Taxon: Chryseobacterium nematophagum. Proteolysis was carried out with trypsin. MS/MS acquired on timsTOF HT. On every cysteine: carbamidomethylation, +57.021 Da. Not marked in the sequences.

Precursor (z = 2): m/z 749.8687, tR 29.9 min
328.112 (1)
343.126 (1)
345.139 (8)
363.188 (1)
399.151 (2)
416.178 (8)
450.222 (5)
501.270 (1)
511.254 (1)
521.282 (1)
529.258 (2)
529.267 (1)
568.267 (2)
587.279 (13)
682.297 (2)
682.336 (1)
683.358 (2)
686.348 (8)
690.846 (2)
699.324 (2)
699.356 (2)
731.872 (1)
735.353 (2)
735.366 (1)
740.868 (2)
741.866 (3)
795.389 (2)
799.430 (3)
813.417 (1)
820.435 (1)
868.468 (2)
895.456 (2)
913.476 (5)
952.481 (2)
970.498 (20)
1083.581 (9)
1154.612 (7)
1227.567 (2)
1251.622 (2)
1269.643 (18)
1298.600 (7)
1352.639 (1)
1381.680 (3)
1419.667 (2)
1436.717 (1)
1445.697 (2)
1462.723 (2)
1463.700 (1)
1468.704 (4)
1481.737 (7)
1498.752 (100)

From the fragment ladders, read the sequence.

The precursor appears at m/z 749.8687 with charge 2+; its neutral mass is 1497.723 Da.

With water plus a proton (19.018) as the starting point, the y ladder from the C-terminus reads:
y? 363.188: +344.170 = an unread stretch
y? 450.222: +87.034 = S
y? 587.279: +137.057 = H
y? 686.348: +99.069 = V
y? 799.430: +113.082 = L/I
y? 913.476: +114.046 = N
y? 970.498: +57.022 = G
y? 1083.581: +113.083 = L/I
y? 1154.612: +71.031 = A
y? 1269.643: +115.031 = D
Intact peptide (MH+) less the final y ion: 229.09 = a gap that may be D + N, or Q + T (this step gives no order)

b fragments, read from the N-terminus, starting with one proton (1.007):
b? 345.139: +344.132 = an unread stretch
b? 416.178: +71.039 = A
b? 529.258: +113.080 = L/I
b? 813.417: +284.159 = a gap that may be Q + R (this step gives no order)
b? 1352.639: +539.222 = an unread stretch
Delta (MH+ - H2O - last b): 128.08 = K

Across the two ladders, b 1352.639 to the complement of y 363.188: 216.09 = a gap that may be D + T, or E + S (this step gives no order)

Combined: [229.09]DALGNLVHS[216.09]K. These steps give only the mass of each gap. I and L are not distinguished.

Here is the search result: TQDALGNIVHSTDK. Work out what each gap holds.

TQ accounts for the 229.09 gap (calc. 229.106).
TD accounts for the 216.09 gap (calc. 216.075).
Calculated mass 1497.742 Da; observed 1497.723 Da.

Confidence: 90%
Fragment ions: 363.188: y3 | 450.222: y4 | 587.279: y5 | 686.348: y6 | 799.430: y7 | 913.476: y8 | 970.498: y9 | 1083.581: y10 | 1154.612: y11 | 1269.643: y12 | 699.356: y13^2 | 345.139: b3 | 416.178: b4 | 529.258: b5 | 813.417: b8 | 1352.639: b13 | 952.481: y9-H2O | 690.846: y13-NH3^2 | 328.112: b3-NH3 | 399.151: b4-NH3 | 511.254: b5-H2O | 568.267: b6-H2O | 895.456: b9-NH3 | 501.270: a5 | 740.868: precursor-H2O^2 | 1498.752: precursor